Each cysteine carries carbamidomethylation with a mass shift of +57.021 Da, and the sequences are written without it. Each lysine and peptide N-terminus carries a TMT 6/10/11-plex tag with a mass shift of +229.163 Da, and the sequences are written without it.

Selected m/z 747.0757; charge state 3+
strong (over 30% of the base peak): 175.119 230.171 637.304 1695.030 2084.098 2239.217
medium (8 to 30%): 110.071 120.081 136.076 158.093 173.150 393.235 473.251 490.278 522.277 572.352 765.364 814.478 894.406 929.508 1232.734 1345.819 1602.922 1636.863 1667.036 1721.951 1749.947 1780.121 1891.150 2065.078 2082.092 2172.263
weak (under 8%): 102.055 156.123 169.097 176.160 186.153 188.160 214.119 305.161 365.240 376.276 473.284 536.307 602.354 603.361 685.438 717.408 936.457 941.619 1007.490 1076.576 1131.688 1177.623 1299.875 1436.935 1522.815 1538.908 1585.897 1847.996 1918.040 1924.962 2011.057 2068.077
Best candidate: YEDQELTGKNLPAFR
How sure: near certain
Mods: only the fixed ones
Theoretical neutral mass: 2238.2050 Da
Precursor mass error: +0.1 ppm
Matched intensity: 59%
Source protein: Tyrosine-protein kinase BAZ1B (BAZ1B, Q9UIG0)
Precursor neutral mass: 2238.205 Da
Residues whose order the peaks leave open: G8-K9, P12-A13
Labelled peaks:
mz,ion
102.055,immonium E
120.081,immonium F
136.076,immonium Y
158.093,y1-17
175.119,y1
230.171,whole tag
305.161,y2-17
365.240,a1
393.235,b1
473.251,y4-17
490.278,y4
522.277,b2
603.361,y5
637.304,b3
717.408,y6
765.364,b4
894.406,b5
1007.490,b6
1131.688,y8
1232.734,y9
1345.819,y10
1522.815,b9
1585.897,y12-17
1602.922,y12
1636.863,b10
1721.951,a11
1749.947,b11
1918.040,b13
2239.217,precursor

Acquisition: Biological source: Homo sapiens. Recorded for this sample: strain: iPSC line with NKX2-1 GFP and SFTPC tdTomato reporters; material: iPSC-derived alveolar epithelial type 2 cells; genotype: doxycycline-inducible KRAS G12D in AAVS1; extract: whole proteome; tmt mix: doxycycline vs vehicle. The peptides come from proteins digested with trypsin. Instrument = Q Exactive HF-X. Fragment peaks have been charge-reduced to 1+ wherever their charge could be determined.